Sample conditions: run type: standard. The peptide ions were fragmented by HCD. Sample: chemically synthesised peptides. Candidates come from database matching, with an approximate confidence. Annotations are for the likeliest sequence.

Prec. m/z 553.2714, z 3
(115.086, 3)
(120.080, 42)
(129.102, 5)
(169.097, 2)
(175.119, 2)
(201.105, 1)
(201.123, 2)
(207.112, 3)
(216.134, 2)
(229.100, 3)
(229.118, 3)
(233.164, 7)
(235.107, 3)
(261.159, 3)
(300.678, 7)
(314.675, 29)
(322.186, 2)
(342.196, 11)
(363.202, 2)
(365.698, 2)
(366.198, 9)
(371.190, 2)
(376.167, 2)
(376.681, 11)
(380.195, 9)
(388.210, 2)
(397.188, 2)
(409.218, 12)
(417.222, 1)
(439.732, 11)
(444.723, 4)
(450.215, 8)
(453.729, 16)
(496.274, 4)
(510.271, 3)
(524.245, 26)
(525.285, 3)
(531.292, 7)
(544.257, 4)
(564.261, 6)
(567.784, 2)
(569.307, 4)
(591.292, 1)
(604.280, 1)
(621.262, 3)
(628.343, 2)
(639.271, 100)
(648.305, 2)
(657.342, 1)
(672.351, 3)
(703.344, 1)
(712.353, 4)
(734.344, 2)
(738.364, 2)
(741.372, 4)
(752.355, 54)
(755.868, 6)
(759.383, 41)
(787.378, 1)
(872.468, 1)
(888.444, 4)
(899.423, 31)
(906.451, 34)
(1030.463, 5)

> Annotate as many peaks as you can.
175.12 = y1, 322.19 = y2, 409.22 = y3, 524.25 = y4, 639.27 = y5, 752.36 = y6, 376.68 = y6^2, 899.42 = y7, 450.22 = y7^2, 1030.46 = y8, 564.26 = y9^2, 648.31 = y11^2, 712.35 = y12^2, 755.87 = y13^2, 235.11 = b2, 363.20 = b3, 531.29 = b5, 628.34 = b6, 314.68 = b6^2, 759.38 = b7, 380.20 = b7^2, 906.45 = b8, 453.73 = b8^2, 510.27 = b9^2, 567.78 = b10^2, 621.26 = y5-H2O, 734.34 = y6-H2O, 703.34 = y12-H2O^2, 741.37 = b7-H2O, 371.19 = b7-H2O^2, 888.44 = b8-H2O, 444.72 = b8-H2O^2, 207.11 = a2, 169.10 = internal PA, 201.11 = internal PM-CO, 201.12 = internal LD-CO, 216.13 = internal SK, 229.10 = internal PM, 229.12 = internal LD, 233.16 = internal FL-CO, 261.16 = internal FL, 376.17 = internal PMF, 397.19 = internal PAPM, 544.26 = internal PAPMF, 604.28 = internal PMFLD, 657.34 = internal PAPMFL, 120.08 = immonium F

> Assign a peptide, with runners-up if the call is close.
1. FSKPAPMFLDDSFR (prob. 0.99)

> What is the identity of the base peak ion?
The peak at m/z 639.271 is assigned to y5, which represents the last 5 residues (DDSFR), charge 1+.

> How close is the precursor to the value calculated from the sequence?
Using the theoretical m/z of 553.2729, one obtains an error of -2.8 ppm.

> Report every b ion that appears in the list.
b2, b3, b5, b6, b7, b8, b9 and b10.